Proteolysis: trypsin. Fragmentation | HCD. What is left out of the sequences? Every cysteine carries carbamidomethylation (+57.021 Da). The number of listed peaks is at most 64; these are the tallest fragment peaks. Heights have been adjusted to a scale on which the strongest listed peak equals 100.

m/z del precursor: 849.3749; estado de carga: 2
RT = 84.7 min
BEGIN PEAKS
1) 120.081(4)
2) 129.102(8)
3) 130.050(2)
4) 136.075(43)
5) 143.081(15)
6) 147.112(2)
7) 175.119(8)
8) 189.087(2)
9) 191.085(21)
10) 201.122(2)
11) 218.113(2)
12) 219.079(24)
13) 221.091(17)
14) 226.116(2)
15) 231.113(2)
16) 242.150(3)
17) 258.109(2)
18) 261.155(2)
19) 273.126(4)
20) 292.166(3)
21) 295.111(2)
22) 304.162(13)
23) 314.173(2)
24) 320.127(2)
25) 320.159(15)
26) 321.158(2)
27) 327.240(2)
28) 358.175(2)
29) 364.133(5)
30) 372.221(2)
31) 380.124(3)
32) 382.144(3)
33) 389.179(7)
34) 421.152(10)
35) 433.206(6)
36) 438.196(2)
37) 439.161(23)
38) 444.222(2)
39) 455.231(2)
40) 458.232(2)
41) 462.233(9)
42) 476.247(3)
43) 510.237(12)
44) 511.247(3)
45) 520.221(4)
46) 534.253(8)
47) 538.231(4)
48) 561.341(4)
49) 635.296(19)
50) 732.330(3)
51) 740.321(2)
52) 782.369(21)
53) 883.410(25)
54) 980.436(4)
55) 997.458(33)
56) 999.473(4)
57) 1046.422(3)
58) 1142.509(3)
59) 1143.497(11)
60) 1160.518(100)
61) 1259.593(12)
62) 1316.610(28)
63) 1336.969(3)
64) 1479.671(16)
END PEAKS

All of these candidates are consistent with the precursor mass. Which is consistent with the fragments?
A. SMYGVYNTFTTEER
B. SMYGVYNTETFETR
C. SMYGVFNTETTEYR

The answer is SMYGVYNTFTTEER, option A.

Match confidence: almost certain, 99%
Peak labels:
* 120.081 = Imm-F
* 136.075 = Imm-Y
* 175.119 = y1
* 191.085 = a2
* 219.079 = b2
* 221.091 = int(YG)
* 295.111 = int(MY)
* 304.162 = y2
* 320.159 = int(YGV)
* 364.133 = b3-H2O
* 382.144 = b3
* 421.152 = b4-H2O
* 433.206 = y3
* 439.161 = b4
* 510.237 = a5
* 520.221 = b5-H2O
* 534.253 = y4
* 538.231 = b5
* 635.296 = y5
* 782.369 = y6
* 883.410 = y7
* 980.436 = y8-NH3
* 997.458 = y8
* 1046.422 = b9-NH3
* 1142.509 = y9-H2O
* 1143.497 = y9-NH3
* 1160.518 = y9
* 1259.593 = y10
* 1316.610 = y11
* 1479.671 = y12